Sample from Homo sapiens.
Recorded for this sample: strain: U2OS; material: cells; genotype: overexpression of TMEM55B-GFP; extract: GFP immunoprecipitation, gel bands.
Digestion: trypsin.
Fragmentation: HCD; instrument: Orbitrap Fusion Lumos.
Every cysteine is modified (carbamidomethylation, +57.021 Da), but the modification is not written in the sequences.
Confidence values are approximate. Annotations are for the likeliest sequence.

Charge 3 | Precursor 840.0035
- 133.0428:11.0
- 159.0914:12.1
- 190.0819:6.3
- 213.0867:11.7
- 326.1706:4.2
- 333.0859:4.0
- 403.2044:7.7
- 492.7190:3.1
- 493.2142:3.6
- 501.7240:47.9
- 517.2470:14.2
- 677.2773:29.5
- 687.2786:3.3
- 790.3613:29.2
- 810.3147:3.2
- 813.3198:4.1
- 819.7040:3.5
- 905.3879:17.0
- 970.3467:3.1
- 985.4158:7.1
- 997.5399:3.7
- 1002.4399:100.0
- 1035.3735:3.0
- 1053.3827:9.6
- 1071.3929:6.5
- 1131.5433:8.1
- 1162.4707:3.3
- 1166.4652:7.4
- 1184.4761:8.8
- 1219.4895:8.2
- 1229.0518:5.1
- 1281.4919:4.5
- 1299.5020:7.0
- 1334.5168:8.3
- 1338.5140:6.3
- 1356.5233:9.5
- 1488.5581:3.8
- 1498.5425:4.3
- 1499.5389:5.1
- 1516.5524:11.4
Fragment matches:
403.2044 y4+
517.2470 y5+
677.2773 y6+
790.3613 y7+
905.3879 y8+
1002.4399 y9+
501.7240 y9++
1162.4707 y10+
1219.4895 y11+
1334.5168 y12+
1166.4652 y20++
810.3147 b7+
970.3467 b8+
1071.3929 b9+
1184.4761 b10+
1299.5020 b11+
1356.5233 b12+
1516.5524 b13+
985.4158 y9-NH3+
492.7190 y9-H2O++
493.2142 y9-NH3++
1053.3827 b9-H2O+
1281.4919 b11-H2O+
1338.5140 b12-H2O+
1498.5425 b13-H2O+
1499.5389 b13-NH3+
1488.5581 a13+
213.0867 int. PD
326.1706 int. PDL
333.0859 int. DGC
133.0428 imm(C(cam))
159.0914 imm(W)
Call: EGWNGEHCTIDGCPDLCNGNGR
Chance of being right: 0.99
Other possibilities: -
Formula: C99H148N34O38S3 | Theoretical neutral mass: 2516.9856 Da | Intensity explained: 92% | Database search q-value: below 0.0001 | From protein: Isoform 2 of Teneurin-2 (TENM2, Q9NT68-2) | Protein positions: 668-689 | Species: Homo sapiens | Measured neutral mass: 2516.989 Da | Stretches of unproven order: E1-G2, W3-H7, G19-R22